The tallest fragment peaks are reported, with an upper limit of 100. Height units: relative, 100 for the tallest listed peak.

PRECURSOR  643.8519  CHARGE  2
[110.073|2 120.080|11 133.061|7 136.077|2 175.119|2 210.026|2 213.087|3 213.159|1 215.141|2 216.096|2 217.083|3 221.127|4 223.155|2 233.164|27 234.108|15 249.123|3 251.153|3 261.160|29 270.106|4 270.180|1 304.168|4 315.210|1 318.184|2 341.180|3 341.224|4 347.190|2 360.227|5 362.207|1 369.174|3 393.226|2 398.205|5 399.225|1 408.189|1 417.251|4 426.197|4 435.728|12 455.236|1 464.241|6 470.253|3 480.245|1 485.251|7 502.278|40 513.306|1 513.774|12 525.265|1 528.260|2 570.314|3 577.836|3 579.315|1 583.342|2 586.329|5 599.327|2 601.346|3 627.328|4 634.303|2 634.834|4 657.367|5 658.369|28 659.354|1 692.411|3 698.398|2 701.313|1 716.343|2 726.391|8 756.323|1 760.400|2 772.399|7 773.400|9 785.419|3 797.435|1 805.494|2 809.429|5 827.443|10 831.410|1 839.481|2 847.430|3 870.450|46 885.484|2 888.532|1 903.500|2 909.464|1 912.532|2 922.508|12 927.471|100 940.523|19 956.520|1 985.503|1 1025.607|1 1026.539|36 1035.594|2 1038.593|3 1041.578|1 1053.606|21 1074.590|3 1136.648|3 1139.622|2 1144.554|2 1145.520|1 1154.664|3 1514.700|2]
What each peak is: 120.080 F immonium | 175.119 y1+ | 213.087 PD internal | 213.159 LV internal | 233.164 a2+ | 261.160 b2+ | 270.106 GPD internal | 270.180 LVG internal | 360.227 b3+ | 369.174 VGPD internal | 417.251 b4+ | 435.728 y8++ | 455.236 y9-H2O++ | 464.241 y9++ | 485.251 y4-NH3+ | 502.278 y4+ | 513.774 y10++ | 570.314 y11++ | 601.346 y5+ | 658.369 y6+ | 773.400 y7+ | 785.419 b8+ | 870.450 y8+ | 909.464 y9-H2O+ | 927.471 y9+ | 1026.539 y10+ | 1139.622 y11+
Call: FLVGPDGVPVMR
Confidence: 0.99
Error: +3.1 ppm; Intensity explained: 62%; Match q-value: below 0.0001

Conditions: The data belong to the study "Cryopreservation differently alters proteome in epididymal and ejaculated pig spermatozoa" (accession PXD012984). Organism: Sus scrofa domesticus. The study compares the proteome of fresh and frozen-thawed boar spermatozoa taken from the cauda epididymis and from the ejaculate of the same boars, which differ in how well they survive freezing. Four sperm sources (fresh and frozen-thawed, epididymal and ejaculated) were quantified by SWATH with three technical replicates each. Sample conditions: material: spermatozoa. Proteins were cut into peptides with trypsin. Data were collected on TripleTOF 5600.